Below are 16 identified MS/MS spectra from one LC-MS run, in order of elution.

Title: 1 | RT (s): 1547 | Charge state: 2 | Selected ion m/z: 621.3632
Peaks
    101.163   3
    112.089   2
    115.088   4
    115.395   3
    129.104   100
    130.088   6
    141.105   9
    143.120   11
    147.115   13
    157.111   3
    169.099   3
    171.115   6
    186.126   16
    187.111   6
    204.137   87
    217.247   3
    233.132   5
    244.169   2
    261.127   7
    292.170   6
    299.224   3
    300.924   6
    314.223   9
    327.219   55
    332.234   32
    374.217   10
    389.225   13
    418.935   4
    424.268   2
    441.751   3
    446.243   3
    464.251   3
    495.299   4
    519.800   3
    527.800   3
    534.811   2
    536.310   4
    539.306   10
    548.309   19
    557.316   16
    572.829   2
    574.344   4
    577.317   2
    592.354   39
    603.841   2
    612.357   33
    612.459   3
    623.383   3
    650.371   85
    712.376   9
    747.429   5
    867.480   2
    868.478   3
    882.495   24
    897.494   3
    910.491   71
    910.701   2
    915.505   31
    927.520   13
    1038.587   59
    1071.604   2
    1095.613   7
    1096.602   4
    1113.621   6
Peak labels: 112.089 -> immonium R-NH3; 129.104 -> y1-H2O; 130.088 -> y1-NH3; 143.120 -> a2; 147.115 -> y1; 171.115 -> b2; 186.126 -> y2-H2O; 187.111 -> y2-NH3; 204.137 -> y2; 233.132 -> internal-PY-CO; 261.127 -> internal-PY; 292.170 -> internal-YK; 299.224 -> a3; 314.223 -> y3-H2O; 327.219 -> b3; 332.234 -> y3; 374.217 -> b7²⁺; 389.225 -> internal-PYK; 446.243 -> internal-PYKG; 495.299 -> y4; 519.800 -> b9²⁺; 527.800 -> y9-NH3²⁺; 536.310 -> y9²⁺; 539.306 -> b10-H2O²⁺; 548.309 -> b10²⁺; 592.354 -> y5; 612.357 -> prec-H2O²⁺; 650.371 -> b6; 712.376 -> internal-PPEPYK; 747.429 -> b7; 882.495 -> a8; 897.494 -> y8-H2O; 910.491 -> b8; 915.505 -> y8; 1038.587 -> b9; 1071.604 -> y9; 1095.613 -> b10
Leading candidate: AVRPPEPYKGK (99%)
Molecular formula: C57H92N16O15 | Taxon: Brochothrix thermosphacta

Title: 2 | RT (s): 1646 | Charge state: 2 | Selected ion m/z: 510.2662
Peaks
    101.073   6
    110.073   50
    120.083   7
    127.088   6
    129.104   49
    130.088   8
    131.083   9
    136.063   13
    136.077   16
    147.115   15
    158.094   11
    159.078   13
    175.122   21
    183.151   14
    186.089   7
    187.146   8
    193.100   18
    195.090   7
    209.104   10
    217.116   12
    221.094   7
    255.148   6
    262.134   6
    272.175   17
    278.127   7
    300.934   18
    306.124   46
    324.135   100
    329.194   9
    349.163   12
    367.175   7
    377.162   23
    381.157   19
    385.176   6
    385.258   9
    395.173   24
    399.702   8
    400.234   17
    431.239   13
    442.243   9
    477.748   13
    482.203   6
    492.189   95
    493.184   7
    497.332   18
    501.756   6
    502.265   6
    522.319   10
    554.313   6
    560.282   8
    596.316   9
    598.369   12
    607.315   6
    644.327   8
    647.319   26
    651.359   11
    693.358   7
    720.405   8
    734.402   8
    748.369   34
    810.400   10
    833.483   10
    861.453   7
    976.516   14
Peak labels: 131.083 -> a2; 158.094 -> y1-NH3; 159.078 -> b2; 175.122 -> y1; 431.239 -> y4; 442.243 -> b5-H2O; 501.756 -> prec-NH3²⁺; 560.282 -> y5; 647.319 -> y6; 748.369 -> y7; 861.453 -> y8
Leading candidate: SALTSEAANR (90%)
Molecular formula: C40H70N14O17 | Taxon: Brochothrix thermosphacta

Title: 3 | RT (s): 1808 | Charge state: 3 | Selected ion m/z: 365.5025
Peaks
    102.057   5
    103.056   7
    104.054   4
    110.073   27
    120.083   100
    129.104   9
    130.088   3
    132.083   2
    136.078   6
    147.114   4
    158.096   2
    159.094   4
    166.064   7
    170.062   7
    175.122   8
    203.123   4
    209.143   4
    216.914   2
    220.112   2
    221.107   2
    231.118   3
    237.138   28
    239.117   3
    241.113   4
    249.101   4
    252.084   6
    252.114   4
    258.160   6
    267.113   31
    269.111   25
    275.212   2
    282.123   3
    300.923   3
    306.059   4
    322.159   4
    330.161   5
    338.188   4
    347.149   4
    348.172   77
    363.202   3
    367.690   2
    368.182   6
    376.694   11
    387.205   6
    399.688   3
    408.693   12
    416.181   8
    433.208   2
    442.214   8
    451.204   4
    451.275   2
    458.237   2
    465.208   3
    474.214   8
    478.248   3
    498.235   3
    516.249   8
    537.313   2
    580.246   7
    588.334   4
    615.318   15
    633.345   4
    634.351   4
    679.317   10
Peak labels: 102.057 -> immonium E; 104.054 -> immonium M; 110.073 -> immonium H; 120.083 -> immonium F; 158.096 -> y1-NH3; 175.122 -> y1; 258.160 -> y2-CH4SO; 322.159 -> y2; 368.182 -> internal-MHV; 376.694 -> y6-CH4SO²⁺; 387.205 -> y3-CH4SO; 399.688 -> y6-H2O²⁺; 408.693 -> y6²⁺; 416.181 -> b3; 442.214 -> y7-CH4SO²⁺; 451.204 -> y3; 465.208 -> y7-H2O²⁺; 474.214 -> y7²⁺; 516.249 -> y4-CH4SO; 580.246 -> y4; 615.318 -> y5-CH4SO; 679.317 -> y5
Leading candidate: FMHVEEM(+15.99)R (99%)
Molecular formula: C46H71N13O14S2 | Taxon: Brochothrix thermosphacta

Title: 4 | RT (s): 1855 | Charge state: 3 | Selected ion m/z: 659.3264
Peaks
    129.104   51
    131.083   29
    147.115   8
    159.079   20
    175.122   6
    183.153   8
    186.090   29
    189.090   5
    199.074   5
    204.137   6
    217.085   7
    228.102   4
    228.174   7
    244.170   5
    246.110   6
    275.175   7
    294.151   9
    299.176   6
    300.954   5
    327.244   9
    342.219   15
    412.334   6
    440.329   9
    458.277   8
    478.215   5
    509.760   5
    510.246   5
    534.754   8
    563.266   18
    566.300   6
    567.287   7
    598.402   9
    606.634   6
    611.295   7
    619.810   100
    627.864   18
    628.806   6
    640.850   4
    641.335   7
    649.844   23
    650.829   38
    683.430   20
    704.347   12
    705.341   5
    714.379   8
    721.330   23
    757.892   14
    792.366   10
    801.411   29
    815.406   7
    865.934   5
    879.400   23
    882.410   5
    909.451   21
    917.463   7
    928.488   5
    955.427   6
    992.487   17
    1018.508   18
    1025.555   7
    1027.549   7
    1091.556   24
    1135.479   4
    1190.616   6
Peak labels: 131.083 -> a2; 159.079 -> b2; 175.122 -> y1; 228.102 -> b3-H2O; 246.110 -> b3; 342.219 -> y6²⁺; 458.277 -> y4; 606.634 -> y16³⁺; 683.430 -> y6; 714.379 -> y12²⁺; 757.892 -> y13²⁺; 801.411 -> y14²⁺; 865.934 -> y15²⁺; 909.451 -> y16²⁺
Leading candidate: SASESSLSYEHDPKSPVR (90%)
Molecular formula: C83H130N24O32
Likely interfering peptide: KVVISAPASGDM(+15.99)K (2+, m/z 659.86): 147.115 -> y1; 228.174 -> b2; 294.151 -> y2; 327.244 -> b3; 440.329 -> b4; 598.402 -> b6; 721.330 -> y7; 792.366 -> y8; 879.400 -> y9; 992.487 -> y10; 1091.556 -> y11

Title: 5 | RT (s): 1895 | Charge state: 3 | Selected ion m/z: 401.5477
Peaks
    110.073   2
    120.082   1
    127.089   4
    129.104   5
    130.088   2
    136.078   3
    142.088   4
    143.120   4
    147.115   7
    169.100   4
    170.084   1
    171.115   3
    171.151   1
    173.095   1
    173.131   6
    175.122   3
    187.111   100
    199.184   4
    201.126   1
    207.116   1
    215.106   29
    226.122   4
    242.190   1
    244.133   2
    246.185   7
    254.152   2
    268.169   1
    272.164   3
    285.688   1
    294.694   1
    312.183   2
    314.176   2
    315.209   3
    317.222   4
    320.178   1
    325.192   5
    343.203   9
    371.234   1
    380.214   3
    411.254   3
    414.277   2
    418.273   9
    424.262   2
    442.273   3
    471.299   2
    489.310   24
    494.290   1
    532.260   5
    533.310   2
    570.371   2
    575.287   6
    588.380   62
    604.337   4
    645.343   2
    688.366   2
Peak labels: 110.073 -> immonium H; 136.078 -> immonium Y; 175.122 -> y1; 312.183 -> y2; 320.178 -> b2; 380.214 -> prec-CH4SO³⁺; 411.254 -> y3; 494.290 -> y4-CH4SO; 532.260 -> b4; 645.343 -> b5
Leading candidate: RYPDLM(+15.99)VHR (90%)
Molecular formula: C52H83N17O14S | Taxon: Brochothrix thermosphacta

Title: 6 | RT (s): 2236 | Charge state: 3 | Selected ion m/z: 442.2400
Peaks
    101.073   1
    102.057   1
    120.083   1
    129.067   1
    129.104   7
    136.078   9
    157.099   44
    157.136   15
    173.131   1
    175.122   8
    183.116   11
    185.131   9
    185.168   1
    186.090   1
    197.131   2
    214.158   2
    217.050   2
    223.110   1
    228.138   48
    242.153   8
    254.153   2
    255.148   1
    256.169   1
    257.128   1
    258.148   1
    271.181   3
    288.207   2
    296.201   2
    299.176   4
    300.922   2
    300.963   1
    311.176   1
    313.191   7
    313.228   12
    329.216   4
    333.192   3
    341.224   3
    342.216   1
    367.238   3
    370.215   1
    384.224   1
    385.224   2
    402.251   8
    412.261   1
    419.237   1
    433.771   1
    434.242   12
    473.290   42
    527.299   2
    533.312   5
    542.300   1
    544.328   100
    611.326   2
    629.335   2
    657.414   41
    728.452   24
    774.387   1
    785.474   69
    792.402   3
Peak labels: 102.057 -> immonium E; 136.078 -> immonium Y; 175.122 -> y1; 333.192 -> y3; 434.242 -> y4; 533.312 -> y5; 542.300 -> b5; 611.326 -> b6-H2O; 629.335 -> b6; 774.387 -> b7-H2O; 792.402 -> b7
Leading candidate: KGNLESYVTSAR (90%)
Molecular formula: C56H93N17O20 | Taxon: Brochothrix thermosphacta
Likely interfering peptide: VGALAANIR (2+, m/z 442.78): 157.099 -> b2; 228.138 -> b3; 288.207 -> y2; 341.224 -> b4; 402.251 -> y3; 412.261 -> b5; 473.290 -> y4; 544.328 -> y5; 657.414 -> y6; 728.452 -> y7; 785.474 -> y8

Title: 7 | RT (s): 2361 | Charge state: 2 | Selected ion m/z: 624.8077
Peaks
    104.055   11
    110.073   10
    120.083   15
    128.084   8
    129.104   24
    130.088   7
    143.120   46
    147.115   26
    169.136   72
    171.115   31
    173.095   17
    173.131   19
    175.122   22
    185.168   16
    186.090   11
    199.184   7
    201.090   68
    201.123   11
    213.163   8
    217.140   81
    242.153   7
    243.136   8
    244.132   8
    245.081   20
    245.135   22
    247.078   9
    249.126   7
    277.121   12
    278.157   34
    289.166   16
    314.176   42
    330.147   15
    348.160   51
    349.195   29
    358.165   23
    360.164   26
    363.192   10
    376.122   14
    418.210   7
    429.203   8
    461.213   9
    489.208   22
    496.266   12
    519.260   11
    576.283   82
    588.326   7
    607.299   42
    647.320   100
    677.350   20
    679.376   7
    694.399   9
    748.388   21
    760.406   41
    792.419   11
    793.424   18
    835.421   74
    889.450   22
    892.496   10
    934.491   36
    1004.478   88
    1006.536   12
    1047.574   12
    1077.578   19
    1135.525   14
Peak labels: 104.055 -> immonium M; 175.122 -> y1; 217.140 -> a2; 242.153 -> internal-LAG; 245.135 -> b2; 289.166 -> y2; 358.165 -> internal-DEL; 360.164 -> b3; 376.122 -> internal-MDE; 418.210 -> y3; 429.203 -> internal-DELA; 461.213 -> a4; 489.208 -> b4; 519.260 -> y4; 576.283 -> y5; 647.320 -> y6; 760.406 -> y7; 889.450 -> y8; 1004.478 -> y9; 1135.525 -> y10
Leading candidate: LMDELAGTENR (99%)
Molecular formula: C50H85N15O20S
Likely interfering peptide: AEIVSATQAAMR (2+, m/z 624.33): 201.090 -> b2; 314.176 -> b3; 677.350 -> y6; 748.388 -> y7; 835.421 -> y8; 934.491 -> y9; 1047.574 -> y10

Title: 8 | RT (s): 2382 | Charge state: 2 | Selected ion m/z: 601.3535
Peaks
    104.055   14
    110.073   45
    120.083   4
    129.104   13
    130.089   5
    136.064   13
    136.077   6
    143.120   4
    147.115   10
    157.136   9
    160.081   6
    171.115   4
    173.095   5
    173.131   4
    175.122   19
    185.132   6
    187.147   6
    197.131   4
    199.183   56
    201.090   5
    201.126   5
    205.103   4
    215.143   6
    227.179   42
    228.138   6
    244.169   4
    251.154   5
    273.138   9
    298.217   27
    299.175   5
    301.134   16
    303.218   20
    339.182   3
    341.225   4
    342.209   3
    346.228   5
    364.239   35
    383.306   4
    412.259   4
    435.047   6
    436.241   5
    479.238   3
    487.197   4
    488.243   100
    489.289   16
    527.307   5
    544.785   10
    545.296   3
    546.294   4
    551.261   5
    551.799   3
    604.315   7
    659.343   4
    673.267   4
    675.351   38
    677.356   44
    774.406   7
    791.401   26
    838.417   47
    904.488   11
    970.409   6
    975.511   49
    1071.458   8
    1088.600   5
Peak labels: 129.104 -> y1-H2O; 130.089 -> y1-NH3; 147.115 -> y1; 199.183 -> a2; 227.179 -> b2; 298.217 -> b3; 299.175 -> internal-AIN; 339.182 -> y7²⁺; 412.259 -> internal-LAIN; 436.241 -> y4; 659.343 -> y7-H2O; 677.356 -> y7; 791.401 -> y8; 904.488 -> y9; 1088.600 -> y11
Leading candidate: ILAINPGSTSTK (99%)
Molecular formula: C52H92N14O18 | Taxon: Brochothrix thermosphacta

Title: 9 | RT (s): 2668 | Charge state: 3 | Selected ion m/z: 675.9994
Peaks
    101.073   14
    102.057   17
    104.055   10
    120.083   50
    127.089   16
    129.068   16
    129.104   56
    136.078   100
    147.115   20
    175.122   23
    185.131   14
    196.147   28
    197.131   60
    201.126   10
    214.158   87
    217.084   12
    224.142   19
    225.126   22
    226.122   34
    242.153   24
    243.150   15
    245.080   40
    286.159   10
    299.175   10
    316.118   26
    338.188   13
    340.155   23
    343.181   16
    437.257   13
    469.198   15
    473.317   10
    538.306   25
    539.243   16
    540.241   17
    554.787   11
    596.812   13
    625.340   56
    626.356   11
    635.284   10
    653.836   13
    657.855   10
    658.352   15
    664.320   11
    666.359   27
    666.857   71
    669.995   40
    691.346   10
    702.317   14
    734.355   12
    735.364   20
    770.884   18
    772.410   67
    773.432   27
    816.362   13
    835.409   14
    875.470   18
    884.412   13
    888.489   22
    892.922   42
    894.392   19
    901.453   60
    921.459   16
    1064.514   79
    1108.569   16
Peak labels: 101.073 -> a1; 102.057 -> immonium E; 120.083 -> immonium F; 136.078 -> immonium Y; 175.122 -> y1; 201.126 -> internal-TV; 214.158 -> a2; 217.084 -> internal-DE-CO; 224.142 -> b2-H2O; 225.126 -> b2-NH3; 242.153 -> b2; 243.150 -> internal-NK; 245.080 -> internal-DE; 316.118 -> internal-DEA; 338.188 -> y2; 340.155 -> b3-NH3; 437.257 -> y3; 469.198 -> b4-NH3; 538.306 -> y4; 540.241 -> b5-NH3; 596.812 -> y9²⁺; 625.340 -> y5; 653.836 -> y10²⁺; 669.995 -> prec-H2O³⁺; 702.317 -> b6-H2O; 735.364 -> y11²⁺; 770.884 -> y12²⁺; 772.410 -> y6; 816.362 -> b7-H2O; 835.409 -> y13²⁺; 892.922 -> y14²⁺; 901.453 -> y7; 1064.514 -> y8
Leading candidate: QIDEAYNKYEFSTVYR (99%)
Molecular formula: C92H132N22O30 | Taxon: Brochothrix thermosphacta

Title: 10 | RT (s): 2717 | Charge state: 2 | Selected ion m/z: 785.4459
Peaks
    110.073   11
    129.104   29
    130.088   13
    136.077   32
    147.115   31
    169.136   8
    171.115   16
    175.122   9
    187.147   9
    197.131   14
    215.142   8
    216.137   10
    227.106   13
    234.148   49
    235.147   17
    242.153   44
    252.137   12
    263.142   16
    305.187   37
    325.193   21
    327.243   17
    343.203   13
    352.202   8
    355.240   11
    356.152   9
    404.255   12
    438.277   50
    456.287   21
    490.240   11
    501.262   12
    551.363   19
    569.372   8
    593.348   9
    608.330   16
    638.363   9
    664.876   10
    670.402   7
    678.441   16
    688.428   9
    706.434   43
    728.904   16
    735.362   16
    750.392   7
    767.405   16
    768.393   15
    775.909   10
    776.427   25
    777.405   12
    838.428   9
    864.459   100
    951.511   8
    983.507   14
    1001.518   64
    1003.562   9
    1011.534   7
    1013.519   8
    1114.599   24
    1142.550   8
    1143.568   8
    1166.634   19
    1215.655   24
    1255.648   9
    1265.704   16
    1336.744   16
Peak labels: 110.073 -> immonium H; 129.104 -> y1-H2O; 130.088 -> y1-NH3; 136.077 -> immonium Y; 147.115 -> y1; 171.115 -> b2; 187.147 -> internal-LT-CO; 197.131 -> internal-LT-H2O; 215.142 -> internal-LT; 216.137 -> y2-H2O; 227.106 -> internal-PE; 234.148 -> y2; 235.147 -> internal-YV-CO; 242.153 -> b3; 263.142 -> internal-YV; 305.187 -> y3; 327.243 -> a4; 343.203 -> internal-GALT; 352.202 -> internal-TIH; 355.240 -> b4; 404.255 -> y4; 438.277 -> b5-H2O; 456.287 -> b5; 501.262 -> y9²⁺; 551.363 -> b6-H2O; 569.372 -> b6; 608.330 -> y11²⁺; 638.363 -> y6; 664.876 -> y12²⁺; 678.441 -> a7; 688.428 -> b7-H2O; 706.434 -> b7; 728.904 -> y14²⁺; 767.405 -> y7; 864.459 -> y8; 983.507 -> y9-H2O; 1001.518 -> y9; 1003.562 -> b10; 1114.599 -> y10; 1166.634 -> b11; 1215.655 -> y11; 1265.704 -> b12; 1336.744 -> b13
Leading candidate: IGALTIHPEAYVASK (99%)
Molecular formula: C72H116N18O21 | Taxon: Brochothrix thermosphacta

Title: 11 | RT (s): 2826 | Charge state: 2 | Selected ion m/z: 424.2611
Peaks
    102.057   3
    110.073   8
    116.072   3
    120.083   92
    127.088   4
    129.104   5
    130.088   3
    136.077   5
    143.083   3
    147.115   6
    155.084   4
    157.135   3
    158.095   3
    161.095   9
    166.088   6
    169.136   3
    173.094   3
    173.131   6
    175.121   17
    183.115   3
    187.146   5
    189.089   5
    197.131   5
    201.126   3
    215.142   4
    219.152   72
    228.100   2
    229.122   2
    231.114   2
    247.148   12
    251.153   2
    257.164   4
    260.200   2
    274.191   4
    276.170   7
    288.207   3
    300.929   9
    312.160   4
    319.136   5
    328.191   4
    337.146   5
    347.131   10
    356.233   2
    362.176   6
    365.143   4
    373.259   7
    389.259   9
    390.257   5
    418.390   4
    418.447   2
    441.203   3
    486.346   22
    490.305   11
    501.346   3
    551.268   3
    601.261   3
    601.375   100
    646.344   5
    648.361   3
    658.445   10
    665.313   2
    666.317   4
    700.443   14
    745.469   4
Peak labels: 120.083 -> immonium F; 158.095 -> y1-NH3; 175.121 -> y1; 201.126 -> internal-DL-CO; 219.152 -> a2; 229.122 -> internal-DL; 247.148 -> b2; 257.164 -> y2-NH3; 274.191 -> y2; 328.191 -> internal-VDL; 356.233 -> y3-NH3; 362.176 -> b3; 373.259 -> y3; 486.346 -> y4; 601.375 -> y5; 700.443 -> y6
Leading candidate: FVDLVVR (99%)
Molecular formula: C40H66N10O10 | Taxon: Brochothrix thermosphacta

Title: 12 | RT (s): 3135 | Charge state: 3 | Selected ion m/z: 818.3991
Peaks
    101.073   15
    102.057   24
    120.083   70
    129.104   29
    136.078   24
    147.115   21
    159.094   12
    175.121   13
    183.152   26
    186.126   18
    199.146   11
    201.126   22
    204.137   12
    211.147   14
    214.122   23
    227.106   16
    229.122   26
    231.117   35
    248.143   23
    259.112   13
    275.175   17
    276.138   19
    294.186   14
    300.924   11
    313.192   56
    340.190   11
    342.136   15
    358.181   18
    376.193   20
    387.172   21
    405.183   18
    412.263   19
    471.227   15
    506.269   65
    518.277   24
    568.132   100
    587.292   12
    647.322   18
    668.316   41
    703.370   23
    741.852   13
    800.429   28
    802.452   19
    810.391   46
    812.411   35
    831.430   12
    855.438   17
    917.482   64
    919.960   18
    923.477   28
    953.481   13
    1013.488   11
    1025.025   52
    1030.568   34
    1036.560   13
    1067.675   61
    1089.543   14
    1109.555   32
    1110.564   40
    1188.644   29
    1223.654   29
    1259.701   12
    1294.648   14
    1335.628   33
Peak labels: 101.073 -> a2; 102.057 -> immonium E; 120.083 -> immonium F; 129.104 -> y1-H2O; 136.078 -> immonium Y; 147.115 -> y1; 186.126 -> y2-H2O; 204.137 -> y2; 275.175 -> y3; 471.227 -> b5; 668.316 -> y12²⁺; 703.370 -> y7; 741.852 -> y13²⁺; 831.430 -> y8; 953.481 -> b10-H2O; 1089.543 -> y20-H2O²⁺; 1335.628 -> y12
Leading candidate: AGENVSVNVTFPEDYQAEDLAGK (90%)
Molecular formula: C106H161N27O40 | Taxon: Brochothrix thermosphacta

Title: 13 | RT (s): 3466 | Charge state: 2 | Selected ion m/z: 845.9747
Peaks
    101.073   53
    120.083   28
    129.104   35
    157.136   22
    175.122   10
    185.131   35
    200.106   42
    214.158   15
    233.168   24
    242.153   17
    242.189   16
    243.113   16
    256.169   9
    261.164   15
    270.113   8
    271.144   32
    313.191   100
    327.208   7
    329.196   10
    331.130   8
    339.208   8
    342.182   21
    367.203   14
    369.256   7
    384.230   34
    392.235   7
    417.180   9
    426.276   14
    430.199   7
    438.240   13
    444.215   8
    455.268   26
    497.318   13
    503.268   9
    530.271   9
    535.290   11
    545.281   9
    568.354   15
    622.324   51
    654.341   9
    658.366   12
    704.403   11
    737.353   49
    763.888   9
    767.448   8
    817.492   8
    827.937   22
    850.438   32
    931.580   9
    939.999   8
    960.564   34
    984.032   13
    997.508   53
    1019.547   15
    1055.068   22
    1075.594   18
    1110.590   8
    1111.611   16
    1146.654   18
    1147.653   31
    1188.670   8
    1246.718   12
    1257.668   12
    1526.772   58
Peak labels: 101.073 -> immonium Q; 120.083 -> immonium F; 129.104 -> y1-H2O; 233.168 -> a2; 261.164 -> b2; 503.268 -> b4; 960.564 -> y9; 1075.594 -> y10; 1188.670 -> y11
Leading candidate: FLNQIDPGLLAQAYK (90%)
Molecular formula: C79H123N19O22 | Taxon: Brochothrix thermosphacta
Likely interfering peptide: IGDSAVSELILTDTVR (2+, m/z 844.97): 175.122 -> y1; 444.215 -> b5; 704.403 -> y6; 817.492 -> y7; 1146.654 -> y10

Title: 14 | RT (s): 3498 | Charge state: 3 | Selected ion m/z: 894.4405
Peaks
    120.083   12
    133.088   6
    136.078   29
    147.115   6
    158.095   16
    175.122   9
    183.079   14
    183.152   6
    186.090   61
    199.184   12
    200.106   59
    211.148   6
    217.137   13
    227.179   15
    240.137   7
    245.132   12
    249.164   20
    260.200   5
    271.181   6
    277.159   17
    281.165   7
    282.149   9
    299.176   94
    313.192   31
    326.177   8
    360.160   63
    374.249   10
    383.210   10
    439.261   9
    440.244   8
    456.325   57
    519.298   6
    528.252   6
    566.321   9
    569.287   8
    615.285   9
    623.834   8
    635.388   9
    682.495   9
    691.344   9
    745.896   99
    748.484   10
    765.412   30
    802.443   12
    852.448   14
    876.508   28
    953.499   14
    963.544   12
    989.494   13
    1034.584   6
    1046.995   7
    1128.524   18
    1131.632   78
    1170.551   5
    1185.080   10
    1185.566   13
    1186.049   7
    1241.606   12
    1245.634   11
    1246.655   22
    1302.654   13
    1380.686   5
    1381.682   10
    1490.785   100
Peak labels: 120.083 -> immonium F; 136.078 -> immonium Y; 158.095 -> y1-NH3; 175.122 -> y1; 183.079 -> b2-NH3; 200.106 -> b2; 313.192 -> b3; 326.177 -> internal-PVE; 383.210 -> y7²⁺; 440.244 -> y4; 569.287 -> y5; 765.412 -> y7; 852.448 -> y8; 953.499 -> y9; 1046.995 -> y18²⁺; 1128.524 -> y19²⁺; 1185.566 -> b21²⁺; 1241.606 -> y21²⁺
Leading candidate: AQLLYDFLDHSDFYTSPVEAGHR (90%)
Molecular formula: C122H173N31O38 | Taxon: Brochothrix thermosphacta

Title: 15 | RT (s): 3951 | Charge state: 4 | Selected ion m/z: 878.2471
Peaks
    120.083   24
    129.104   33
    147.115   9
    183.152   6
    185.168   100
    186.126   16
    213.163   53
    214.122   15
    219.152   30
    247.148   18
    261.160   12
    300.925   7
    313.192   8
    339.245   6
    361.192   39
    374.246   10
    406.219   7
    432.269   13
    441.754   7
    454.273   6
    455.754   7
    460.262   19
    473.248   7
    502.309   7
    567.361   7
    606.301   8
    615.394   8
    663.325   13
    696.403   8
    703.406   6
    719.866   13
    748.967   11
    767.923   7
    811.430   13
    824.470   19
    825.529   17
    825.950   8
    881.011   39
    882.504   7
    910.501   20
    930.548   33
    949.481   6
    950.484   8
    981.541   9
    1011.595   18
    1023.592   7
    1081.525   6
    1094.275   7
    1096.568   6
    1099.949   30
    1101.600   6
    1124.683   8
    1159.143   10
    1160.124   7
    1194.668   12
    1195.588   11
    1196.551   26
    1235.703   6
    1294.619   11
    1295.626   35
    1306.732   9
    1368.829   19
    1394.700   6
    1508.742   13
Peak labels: 129.104 -> y1-H2O; 147.115 -> y1; 185.168 -> a2; 213.163 -> b2; 261.160 -> y2; 339.245 -> internal-PLK; 374.246 -> y3; 454.273 -> internal-PLKD; 502.309 -> y4; 567.361 -> internal-PLKDI; 615.394 -> y5; 696.403 -> y19³⁺; 703.406 -> y13²⁺; 767.923 -> y14²⁺; 824.470 -> y15²⁺; 825.529 -> y7; 825.950 -> b15²⁺; 881.011 -> y16²⁺; 930.548 -> y17²⁺; 1011.595 -> y9; 1023.592 -> b9; 1099.949 -> y30³⁺; 1124.683 -> y10; 1159.143 -> y21²⁺; 1194.668 -> y22²⁺
Leading candidate: IVPLKDIEDVADDNLVIIESGHLGEPILQLNK (99%)
Molecular formula: C157H261N39O51 | Taxon: Brochothrix thermosphacta
Likely interfering peptide: FVNVVDMFSLEYYK (2+, m/z 877.44): 247.148 -> b2; 361.192 -> b3; 460.262 -> b4; 473.248 -> y3; 949.481 -> y7; 1294.619 -> y10

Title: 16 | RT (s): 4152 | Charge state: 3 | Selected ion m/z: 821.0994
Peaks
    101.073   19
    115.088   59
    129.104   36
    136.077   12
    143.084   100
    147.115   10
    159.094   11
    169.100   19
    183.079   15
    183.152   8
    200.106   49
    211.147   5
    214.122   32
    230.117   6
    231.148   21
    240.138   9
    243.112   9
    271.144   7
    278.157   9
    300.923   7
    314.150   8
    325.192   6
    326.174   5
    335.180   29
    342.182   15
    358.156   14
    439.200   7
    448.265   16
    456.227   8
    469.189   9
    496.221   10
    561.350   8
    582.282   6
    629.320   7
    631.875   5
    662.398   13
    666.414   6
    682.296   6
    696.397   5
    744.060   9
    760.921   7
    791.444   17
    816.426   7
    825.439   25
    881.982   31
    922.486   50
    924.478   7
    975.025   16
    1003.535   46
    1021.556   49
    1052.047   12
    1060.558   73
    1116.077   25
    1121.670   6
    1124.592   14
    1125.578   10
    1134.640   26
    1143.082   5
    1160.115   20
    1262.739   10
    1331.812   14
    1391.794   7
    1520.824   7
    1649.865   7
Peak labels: 101.073 -> immonium Q; 115.088 -> a2; 129.104 -> y1-H2O; 143.084 -> b2; 147.115 -> y1; 159.094 -> immonium W; 200.106 -> internal-AQ; 214.122 -> b3; 243.112 -> internal-QN; 271.144 -> internal-AAQ; 278.157 -> y2; 314.150 -> internal-AQN; 335.180 -> y3; 342.182 -> b4; 358.156 -> internal-NGW; 439.200 -> b5-NH3; 448.265 -> y4; 456.227 -> b5; 496.221 -> b6-NH3; 561.350 -> y5; 631.875 -> y11²⁺; 662.398 -> y6; 696.397 -> y12²⁺; 760.921 -> y13²⁺; 791.444 -> y7; 825.439 -> y14²⁺; 881.982 -> y15²⁺; 922.486 -> y8; 975.025 -> y16²⁺; 1003.535 -> y17²⁺; 1021.556 -> y9; 1052.047 -> y18-NH3²⁺; 1060.558 -> y18²⁺; 1116.077 -> y19-NH3²⁺; 1124.592 -> y19²⁺; 1134.640 -> y10; 1160.115 -> y20²⁺; 1262.739 -> y11; 1391.794 -> y12; 1520.824 -> y13; 1649.865 -> y14
Leading candidate: AAAQNGWIEEEKIVMETLLGMK (99%)
Molecular formula: C108H177N27O34S2 | Taxon: Brochothrix thermosphacta

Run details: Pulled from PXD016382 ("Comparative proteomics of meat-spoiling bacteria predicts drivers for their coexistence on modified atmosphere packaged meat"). Conditions of this sample: material: bacterial cells; medium: meat simulation medium; time: exponential growth phase. The protein sample was treated with trypsin for digestion. Spectra were acquired by HCD fragmentation; the instrument was Q Exactive HF-X.